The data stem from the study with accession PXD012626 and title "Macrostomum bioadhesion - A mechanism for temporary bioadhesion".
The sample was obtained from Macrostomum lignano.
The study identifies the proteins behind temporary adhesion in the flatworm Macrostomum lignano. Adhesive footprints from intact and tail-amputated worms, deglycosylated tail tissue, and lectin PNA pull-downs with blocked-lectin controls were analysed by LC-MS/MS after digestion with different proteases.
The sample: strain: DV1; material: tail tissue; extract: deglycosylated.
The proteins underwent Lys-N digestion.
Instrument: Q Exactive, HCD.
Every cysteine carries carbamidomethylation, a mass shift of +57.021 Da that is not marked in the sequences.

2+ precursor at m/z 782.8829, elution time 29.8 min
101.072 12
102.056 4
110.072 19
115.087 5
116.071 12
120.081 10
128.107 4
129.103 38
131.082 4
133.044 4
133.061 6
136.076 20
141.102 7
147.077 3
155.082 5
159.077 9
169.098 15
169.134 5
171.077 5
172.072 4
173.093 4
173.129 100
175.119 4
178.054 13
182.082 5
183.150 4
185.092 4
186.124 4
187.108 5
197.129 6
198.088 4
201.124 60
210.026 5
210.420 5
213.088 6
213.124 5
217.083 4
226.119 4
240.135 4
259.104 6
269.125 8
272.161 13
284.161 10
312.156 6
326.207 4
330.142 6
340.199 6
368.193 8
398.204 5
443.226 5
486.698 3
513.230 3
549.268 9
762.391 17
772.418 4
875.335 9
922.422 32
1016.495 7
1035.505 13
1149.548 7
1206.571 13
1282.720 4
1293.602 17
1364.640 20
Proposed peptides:
  TVASGNLCGRPGNVY [secure, 99%]
Calculated monoisotopic mass: 1563.7464 Da
Error: +3.1 ppm
Matched intensity: 59%
Cleavages seen: 9 of 14
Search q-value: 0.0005
Termini: one end was not made by the enzyme
Matched peaks:
101.072 12 ?
102.056 4 ?
110.072 19 ?
115.087 5 ?
116.071 12 ?
120.081 10 ?
128.107 4 ?
129.103 38 ?
131.082 4 internal AS-CO
133.044 4 imm(C(cam))
133.061 6 ?
136.076 20 imm(Y)
141.102 7 ?
147.077 3 ?
155.082 5 internal PG
159.077 9 internal AS
169.098 15 ?
169.134 5 ?
171.077 5 ?
172.072 4 internal GN
173.093 4 ?
173.129 100 a(2)
175.119 4 ?
178.054 13 ?
182.082 5 y(1)
183.150 4 ?
185.092 4 ?
186.124 4 ?
187.108 5 ?
197.129 6 ?
198.088 4 ?
201.124 60 b(2)
210.026 5 ?
210.420 5 ?
213.088 6 ?
213.124 5 ?
217.083 4 ?
226.119 4 ?
240.135 4 ?
259.104 6 internal SGN
269.125 8 internal PGN
272.161 13 b(3)
284.161 10 ?
312.156 6 ?
326.207 4 ?
330.142 6 internal ASGN
340.199 6 ?
368.193 8 internal PGNV
398.204 5 b(5)-H2O
443.226 5 ?
486.698 3 ?
513.230 3 b(6)-NH3
549.268 9 y(5)
762.391 17 y(7)
772.418 4 ?
875.335 9 ?
922.422 32 y(8)
1016.495 7 b(10)
1035.505 13 y(9)
1149.548 7 y(10)
1206.571 13 y(11)
1282.720 4 ?
1293.602 17 y(12)
1364.640 20 y(13)